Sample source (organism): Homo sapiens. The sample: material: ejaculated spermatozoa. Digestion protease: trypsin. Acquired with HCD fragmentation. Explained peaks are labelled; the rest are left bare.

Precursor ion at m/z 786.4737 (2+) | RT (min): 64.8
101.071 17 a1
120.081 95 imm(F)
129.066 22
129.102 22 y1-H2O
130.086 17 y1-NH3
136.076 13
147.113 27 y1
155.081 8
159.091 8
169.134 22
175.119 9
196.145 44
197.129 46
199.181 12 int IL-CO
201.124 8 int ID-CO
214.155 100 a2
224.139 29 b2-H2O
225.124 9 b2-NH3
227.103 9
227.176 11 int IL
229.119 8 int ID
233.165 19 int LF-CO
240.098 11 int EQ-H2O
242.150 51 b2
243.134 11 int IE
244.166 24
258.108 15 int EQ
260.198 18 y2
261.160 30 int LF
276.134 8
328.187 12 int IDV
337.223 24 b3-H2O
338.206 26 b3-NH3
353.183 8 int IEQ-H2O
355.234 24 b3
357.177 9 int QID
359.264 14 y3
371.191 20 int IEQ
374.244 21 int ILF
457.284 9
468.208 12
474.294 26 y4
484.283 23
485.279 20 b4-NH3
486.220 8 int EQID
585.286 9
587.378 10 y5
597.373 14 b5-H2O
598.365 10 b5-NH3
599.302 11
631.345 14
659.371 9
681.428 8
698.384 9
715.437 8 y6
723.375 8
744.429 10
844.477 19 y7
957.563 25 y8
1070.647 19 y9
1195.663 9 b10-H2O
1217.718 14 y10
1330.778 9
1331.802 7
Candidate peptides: {"QILFLIEQIDVLK": "99%"}
Mods: none; Calculated monoisotopic mass: 1570.9334 Da; Precursor mass error: -0.4 ppm; Cleavages seen: 11 of 12; Residues the ladder does not order: Q1-I2